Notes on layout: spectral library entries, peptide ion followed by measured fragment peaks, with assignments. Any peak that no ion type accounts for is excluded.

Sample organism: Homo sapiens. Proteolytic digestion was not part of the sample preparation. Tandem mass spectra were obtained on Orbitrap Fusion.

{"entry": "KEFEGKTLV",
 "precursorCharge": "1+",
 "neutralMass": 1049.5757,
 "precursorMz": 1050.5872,
 "msms": [[186.124, 303, "int. GK"], [249.124, 52, "int. EF-CO"], [258.145, 59, "b2"], [277.119, 116, "int. EF"], [405.214, 118, "b3"], [460.314, 66, "y4"], [462.235, 88, "int. FEGK"], [506.263, 60, "a4"], [516.242, 75, "b4-H2O"], [534.257, 217, "b4"], [573.266, 80, "b5-H2O"], [591.278, 145, "b5"], [628.362, 95, "y6-H2O"], [701.362, 108, "b6-H2O"], [719.373, 1000, "b6"], [793.443, 85, "y7"], [820.422, 111, "b7"], [905.507, 116, "a8"], [915.496, 130, "b8-H2O"], [933.508, 398, "b8"], [1032.573, 131, "precursor-H2O"]]}
P(correct): 99%

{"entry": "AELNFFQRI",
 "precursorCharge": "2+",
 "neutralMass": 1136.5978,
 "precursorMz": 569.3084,
 "msms": [[102.055, 119, "imm E"], [120.081, 147, "imm F"], [173.093, 284, "a2"], [201.087, 318, "b2"], [228.134, 93, "int. LN"], [234.125, 39, "int. NF-CO"], [262.119, 32, "int. NF"], [271.177, 30, "y2-NH3"], [276.134, 21, "int. FQ"], [288.204, 76, "y2"], [399.236, 39, "y3-NH3"], [409.188, 24, "int. NFF"], [416.262, 155, "y3"], [546.303, 25, "y4-NH3"], [563.331, 435, "y4"], [710.400, 514, "y5"], [807.417, 165, "y6-NH3"], [824.443, 1000, "y6"], [920.499, 74, "y7-NH3"], [937.528, 525, "y7"], [1048.563, 26, "y8-H2O"]]}
P(correct): 99%

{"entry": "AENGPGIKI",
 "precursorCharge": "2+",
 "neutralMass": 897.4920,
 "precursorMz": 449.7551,
 "msms": [[102.055, 378, "imm E"], [127.087, 52, "int. GP-CO"], [132.102, 68, "y1"], [155.082, 507, "int. GP"], [172.072, 46, "int. NG"], [173.092, 1000, "a2"], [201.087, 359, "b2"], [212.103, 129, "int. GPG"], [242.187, 89, "y2-H2O"], [243.171, 111, "y2-NH3"], [260.197, 589, "y2"], [264.182, 63, "y5^2"], [268.166, 163, "int. PGI"], [269.125, 44, "int. NGP"], [325.188, 105, "int. GPGI"], [326.147, 134, "int. NGPG"], [373.282, 55, "y3"], [396.261, 101, "int. PGIK"], [430.303, 127, "y4"], [527.356, 376, "y5"], [584.378, 365, "y6"], [681.393, 214, "y7-NH3"], [698.422, 500, "y7"], [809.453, 55, "y8-H2O"], [810.440, 90, "y8-NH3"], [827.464, 90, "y8"]]}
P(correct): 99%